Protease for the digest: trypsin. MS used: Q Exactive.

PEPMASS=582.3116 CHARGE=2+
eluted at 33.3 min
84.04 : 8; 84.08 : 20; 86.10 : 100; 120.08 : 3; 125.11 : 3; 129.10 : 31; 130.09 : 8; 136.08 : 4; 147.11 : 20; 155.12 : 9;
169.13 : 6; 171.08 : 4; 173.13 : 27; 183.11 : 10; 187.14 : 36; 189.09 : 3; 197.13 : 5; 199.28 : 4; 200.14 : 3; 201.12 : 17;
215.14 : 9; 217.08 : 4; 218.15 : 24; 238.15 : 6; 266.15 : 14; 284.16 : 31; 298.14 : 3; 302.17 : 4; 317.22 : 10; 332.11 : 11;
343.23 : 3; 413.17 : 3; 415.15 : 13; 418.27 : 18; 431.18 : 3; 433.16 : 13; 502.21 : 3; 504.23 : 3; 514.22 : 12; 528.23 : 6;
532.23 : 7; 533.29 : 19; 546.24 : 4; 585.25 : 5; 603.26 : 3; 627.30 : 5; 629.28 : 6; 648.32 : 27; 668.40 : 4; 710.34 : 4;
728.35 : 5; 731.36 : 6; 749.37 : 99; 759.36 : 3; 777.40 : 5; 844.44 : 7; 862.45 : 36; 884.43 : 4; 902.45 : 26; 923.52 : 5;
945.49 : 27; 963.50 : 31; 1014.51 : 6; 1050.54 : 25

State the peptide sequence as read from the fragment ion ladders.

The neutral mass of the precursor (m/z 582.3116, 2+) is 1162.609 Da.

Beginning at water plus a proton (19.018), read the y ions from the C-terminus:
y1 147.11: +128.09 = K
y2 218.15: +71.04 = A
y3 317.22: +99.07 = V
y4 418.27: +101.05 = T
y5 533.29: +115.02 = D
y6 648.32: +115.03 = D
y7 749.37: +101.05 = T
y8 862.45: +113.08 = L/I
y9 963.50: +101.05 = T
y10 1050.54: +87.04 = S
Beyond the last y ion, up to the whole peptide (MH+): 113.08 = L/I

b series, N-terminal residue first, counted from a proton (1.007):
b2 201.12: +200.11 = perhaps L/I + S, or T + V (order unknown)
b3 302.17: +101.05 = T

Matched peptide: LSTLTDDTVAK. Calculated mass: 1162.608 Da. These steps cannot tell L from I.

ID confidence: 99%
Fragment assignments:
* 147.11 = y1
* 218.15 = y2
* 317.22 = y3
* 418.27 = y4
* 533.29 = y5
* 648.32 = y6
* 749.37 = y7
* 862.45 = y8
* 963.50 = y9
* 1050.54 = y10
* 201.12 = b2
* 302.17 = b3
* 129.10 = y1-H2O
* 130.09 = y1-NH3
* 200.14 = y2-H2O
* 731.36 = y7-H2O
* 844.44 = y8-H2O
* 945.49 = y9-H2O
* 183.11 = b2-H2O
* 284.16 = b3-H2O
* 728.35 = b7-H2O
* 173.13 = a2
* 171.08 = int. ST-H2O
* 187.14 = int. TL-CO
* 189.09 = int. ST
* 197.13 = int. TL-H2O
* 215.14 = int. TL
* 217.08 = int. TD
* 332.11 = int. TDD
* 431.18 = int. DDTV
* 433.16 = int. TDDT
* 84.08 = imm(K-NH3)
* 86.10 = imm(L/I)